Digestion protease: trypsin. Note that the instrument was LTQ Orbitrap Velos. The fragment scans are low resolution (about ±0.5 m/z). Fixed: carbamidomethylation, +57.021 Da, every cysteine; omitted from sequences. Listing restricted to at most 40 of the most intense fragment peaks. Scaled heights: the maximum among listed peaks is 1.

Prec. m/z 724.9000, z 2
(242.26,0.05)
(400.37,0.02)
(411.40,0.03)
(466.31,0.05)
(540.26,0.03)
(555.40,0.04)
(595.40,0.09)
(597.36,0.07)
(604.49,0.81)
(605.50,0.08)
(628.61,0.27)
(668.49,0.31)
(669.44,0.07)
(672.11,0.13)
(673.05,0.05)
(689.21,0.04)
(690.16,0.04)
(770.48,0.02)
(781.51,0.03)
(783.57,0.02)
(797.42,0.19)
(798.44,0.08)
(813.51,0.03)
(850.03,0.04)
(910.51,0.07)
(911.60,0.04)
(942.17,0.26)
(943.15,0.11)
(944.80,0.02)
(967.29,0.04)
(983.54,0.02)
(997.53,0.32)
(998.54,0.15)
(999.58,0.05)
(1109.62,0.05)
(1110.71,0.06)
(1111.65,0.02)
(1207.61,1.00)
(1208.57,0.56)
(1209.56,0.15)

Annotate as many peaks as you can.
466.31 y3; 597.36 y4; 797.42 y6; 910.51 y7; 997.53 y8; 1110.71 y9; 1207.61 y10; 604.49 y10^2; 242.26 b2; 781.51 b7; 983.54 b9; 595.40 y10-H2O^2; 668.49 y5 or y11^2; 798.44 y6 13C; 911.60 y7 13C; 998.54 y8 13C; 1111.65 y9 13C; 1208.57 y10 13C

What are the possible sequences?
{"IKPISLEAMYQR": "high"}

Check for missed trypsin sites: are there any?
No missed sites.